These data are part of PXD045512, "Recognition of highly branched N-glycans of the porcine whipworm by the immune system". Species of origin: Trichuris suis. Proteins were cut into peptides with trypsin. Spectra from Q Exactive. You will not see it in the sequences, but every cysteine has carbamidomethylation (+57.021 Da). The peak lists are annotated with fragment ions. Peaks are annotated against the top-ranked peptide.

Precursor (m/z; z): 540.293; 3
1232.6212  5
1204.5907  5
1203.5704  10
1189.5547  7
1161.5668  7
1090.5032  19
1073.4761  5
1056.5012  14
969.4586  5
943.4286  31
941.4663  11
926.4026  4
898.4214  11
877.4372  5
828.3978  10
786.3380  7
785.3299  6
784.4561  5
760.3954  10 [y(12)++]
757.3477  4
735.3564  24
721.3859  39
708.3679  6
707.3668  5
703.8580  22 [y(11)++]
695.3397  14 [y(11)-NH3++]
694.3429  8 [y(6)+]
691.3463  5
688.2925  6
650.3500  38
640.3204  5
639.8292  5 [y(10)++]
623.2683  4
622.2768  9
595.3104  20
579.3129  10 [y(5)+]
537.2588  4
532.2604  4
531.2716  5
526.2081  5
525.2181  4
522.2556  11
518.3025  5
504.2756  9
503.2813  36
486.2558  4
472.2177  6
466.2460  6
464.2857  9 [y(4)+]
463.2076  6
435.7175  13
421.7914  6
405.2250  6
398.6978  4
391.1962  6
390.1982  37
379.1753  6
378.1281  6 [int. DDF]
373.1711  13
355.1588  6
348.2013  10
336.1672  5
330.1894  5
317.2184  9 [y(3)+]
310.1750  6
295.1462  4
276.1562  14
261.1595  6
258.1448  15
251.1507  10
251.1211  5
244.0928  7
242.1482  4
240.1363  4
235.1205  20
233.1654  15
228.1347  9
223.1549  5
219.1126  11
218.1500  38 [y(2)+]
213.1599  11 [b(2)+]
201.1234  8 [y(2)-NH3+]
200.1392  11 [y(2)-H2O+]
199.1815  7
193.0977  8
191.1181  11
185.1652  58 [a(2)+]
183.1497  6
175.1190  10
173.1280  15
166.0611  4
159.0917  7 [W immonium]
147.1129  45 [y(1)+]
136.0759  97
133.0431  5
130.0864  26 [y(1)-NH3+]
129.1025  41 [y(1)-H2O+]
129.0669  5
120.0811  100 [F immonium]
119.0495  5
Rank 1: VLQERLWDDFVAK (confidence 0.99)
Modifications: none
Calculated monoisotopic mass: 1617.8515 Da
Matched intensity: 34%
Bond coverage: 9 of 12
Order not shown by the fragments: E4-W7
Further peaks fit a co-eluting peptide: LPHLGCGYAFINEK (3+), giving y(2)+ 276.1562, b(3)+ 348.2013, y(3)+ 390.1982, y(4)+ 503.2813, y(5)+ 650.3500, y(6)+ 721.3859, b(7)+ 735.3564, b(8)+ 898.4214, b(9)+ 969.4586